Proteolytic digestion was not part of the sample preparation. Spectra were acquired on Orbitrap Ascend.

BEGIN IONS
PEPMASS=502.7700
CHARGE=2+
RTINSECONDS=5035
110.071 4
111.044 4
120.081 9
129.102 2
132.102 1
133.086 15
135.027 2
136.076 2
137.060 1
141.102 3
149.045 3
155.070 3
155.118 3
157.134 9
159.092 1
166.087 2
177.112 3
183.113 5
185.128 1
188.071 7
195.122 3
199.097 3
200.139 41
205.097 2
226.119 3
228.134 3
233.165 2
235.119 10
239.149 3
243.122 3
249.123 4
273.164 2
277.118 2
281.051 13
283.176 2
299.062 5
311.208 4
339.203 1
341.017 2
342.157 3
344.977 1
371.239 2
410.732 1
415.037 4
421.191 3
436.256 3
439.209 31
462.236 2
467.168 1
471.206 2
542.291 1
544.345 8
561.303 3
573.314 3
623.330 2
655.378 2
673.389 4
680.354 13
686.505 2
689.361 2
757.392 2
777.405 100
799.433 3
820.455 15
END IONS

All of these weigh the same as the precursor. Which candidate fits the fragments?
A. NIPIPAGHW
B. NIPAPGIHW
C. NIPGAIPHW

C.

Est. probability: 99%
Explained peaks: 110.071 H immonium; 157.134 int(AI-CO); 159.092 W immonium; 185.128 int(AI); 200.139 a2; 205.097 y1; 226.119 int(PGA); 228.134 b2; 235.119 int(PH); 339.203 int(IPGA); 342.157 y2; 436.256 int(PGAIP); 439.209 y3; 573.314 int(PGAIPH); 623.330 y5; 680.354 y6; 777.405 y7